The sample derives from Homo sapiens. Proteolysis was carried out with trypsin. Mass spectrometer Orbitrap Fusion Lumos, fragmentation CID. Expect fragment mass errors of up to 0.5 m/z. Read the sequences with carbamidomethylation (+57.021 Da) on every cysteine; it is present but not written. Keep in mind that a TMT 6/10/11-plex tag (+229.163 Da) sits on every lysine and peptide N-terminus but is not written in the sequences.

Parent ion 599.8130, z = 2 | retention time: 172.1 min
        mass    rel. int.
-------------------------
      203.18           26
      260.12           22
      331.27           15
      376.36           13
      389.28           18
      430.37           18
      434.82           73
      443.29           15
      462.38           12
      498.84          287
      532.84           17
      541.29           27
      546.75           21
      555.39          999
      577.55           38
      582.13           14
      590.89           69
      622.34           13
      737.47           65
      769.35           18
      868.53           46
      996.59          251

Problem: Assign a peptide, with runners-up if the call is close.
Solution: TVFCMQLA, 99%

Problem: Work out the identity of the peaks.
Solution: 203.18 y2, 430.37 b2, 498.84 b6^2, 577.55 b3, 590.89 parent-H2O^2, 737.47 b4, 996.59 b6

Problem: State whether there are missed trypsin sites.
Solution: There are none.

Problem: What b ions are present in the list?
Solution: b2, b3, b4 and b6.

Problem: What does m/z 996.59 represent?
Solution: m/z 996.59 corresponds to b6, i.e. the first 6 residues (TVFCMQ), charge 1+.

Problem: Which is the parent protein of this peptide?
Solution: RNA-binding protein 39 (RBM39, Q14498), residues 154 to 161 (shared; other genes: 1).